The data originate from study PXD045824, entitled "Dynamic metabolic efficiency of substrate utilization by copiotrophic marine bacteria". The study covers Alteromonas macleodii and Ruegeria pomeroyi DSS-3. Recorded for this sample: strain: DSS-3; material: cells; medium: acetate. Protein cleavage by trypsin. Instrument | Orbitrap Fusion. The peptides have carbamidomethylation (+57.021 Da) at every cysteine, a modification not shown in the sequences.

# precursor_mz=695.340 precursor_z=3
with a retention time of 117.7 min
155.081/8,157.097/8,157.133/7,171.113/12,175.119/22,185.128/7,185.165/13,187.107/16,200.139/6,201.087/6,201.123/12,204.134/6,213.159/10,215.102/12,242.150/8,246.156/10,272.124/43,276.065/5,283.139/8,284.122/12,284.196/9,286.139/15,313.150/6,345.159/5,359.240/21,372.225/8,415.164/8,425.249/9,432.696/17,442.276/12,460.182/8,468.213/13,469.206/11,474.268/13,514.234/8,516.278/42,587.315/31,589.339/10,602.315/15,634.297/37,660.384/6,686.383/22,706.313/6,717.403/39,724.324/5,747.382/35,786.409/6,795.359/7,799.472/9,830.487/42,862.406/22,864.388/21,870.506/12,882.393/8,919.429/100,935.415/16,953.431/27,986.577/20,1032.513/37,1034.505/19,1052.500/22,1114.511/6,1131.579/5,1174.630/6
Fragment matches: 155.08 = b2 | 157.13 = internal IA-CO | 171.11 = internal AV | 175.12 = y1 | 185.13 = internal IA | 185.17 = internal VL-CO | 213.16 = internal VL | 246.16 = y2 | 276.07 = internal CD | 283.14 = b4 | 284.12 = internal EGP | 284.20 = internal AVL | 286.14 = internal LGD | 359.24 = y3 | 460.18 = internal CDIA | 469.21 = b6 | 474.27 = y4 | 634.30 = y5 | 706.31 = b9-H2O | 724.32 = b9 | 747.38 = y6 | 795.36 = b10 | 862.41 = y7 | 864.39 = b11-H2O | 882.39 = b11 | 919.43 = y8 | 935.42 = b12-H2O | 953.43 = b12 | 1032.51 = y9 | 1052.50 = b13 | 1131.58 = y10
Match: GPGAGEGPTASAVLGDICDIAR (firm, 99%)
Backbone bonds with an ion: 16 of 21; From protein: Homoserine dehydrogenase (hom, Q5LSN3); Species: Ruegeria pomeroyi; Stretches of unproven order: G1-P2, G3-A4, G5-E6, G7-T9